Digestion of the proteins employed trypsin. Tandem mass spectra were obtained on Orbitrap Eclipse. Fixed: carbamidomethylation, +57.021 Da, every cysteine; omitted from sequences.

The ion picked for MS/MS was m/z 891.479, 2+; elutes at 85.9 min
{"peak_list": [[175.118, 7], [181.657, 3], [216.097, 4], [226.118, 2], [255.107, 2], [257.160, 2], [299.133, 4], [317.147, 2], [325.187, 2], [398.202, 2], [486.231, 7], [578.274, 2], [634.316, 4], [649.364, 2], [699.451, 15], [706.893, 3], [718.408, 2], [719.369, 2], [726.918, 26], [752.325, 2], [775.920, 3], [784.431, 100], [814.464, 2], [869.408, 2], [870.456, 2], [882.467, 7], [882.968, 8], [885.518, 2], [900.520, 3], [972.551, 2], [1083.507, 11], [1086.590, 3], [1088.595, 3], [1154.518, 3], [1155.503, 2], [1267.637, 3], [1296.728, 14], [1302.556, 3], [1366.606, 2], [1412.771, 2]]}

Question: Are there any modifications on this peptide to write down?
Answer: No, none to report.

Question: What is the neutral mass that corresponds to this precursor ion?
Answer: It comes to 1780.943 Da, via (m/z − 1.00728) × 2.

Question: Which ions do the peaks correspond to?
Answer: 175.118 [y1] | 257.160 [y2-NH3] | 325.187 [internal PIN] | 486.231 [b4] | 634.316 [b12++] | 699.451 [y7] | 718.408 [y14-NH3++] | 719.369 [b14++] | 726.918 [y14++] | 775.920 [y15-NH3++] | 784.431 [y15++] | 882.467 [parent-H2O++] | 882.968 [parent-NH3++] | 885.518 [y9] | 972.551 [y10] | 1083.507 [b10] | 1086.590 [y11] | 1267.637 [b12] | 1296.728 [y13]

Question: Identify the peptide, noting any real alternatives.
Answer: VDDRPINSADALVAAVR [0.99]

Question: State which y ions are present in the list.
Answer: y1, y7, y9, y10, y11, y13, y14 and y15.

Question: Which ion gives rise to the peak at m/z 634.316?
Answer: m/z 634.316 is assigned as b12++, that is, the first 12 residues (VDDRPINSADAL), charge 2+.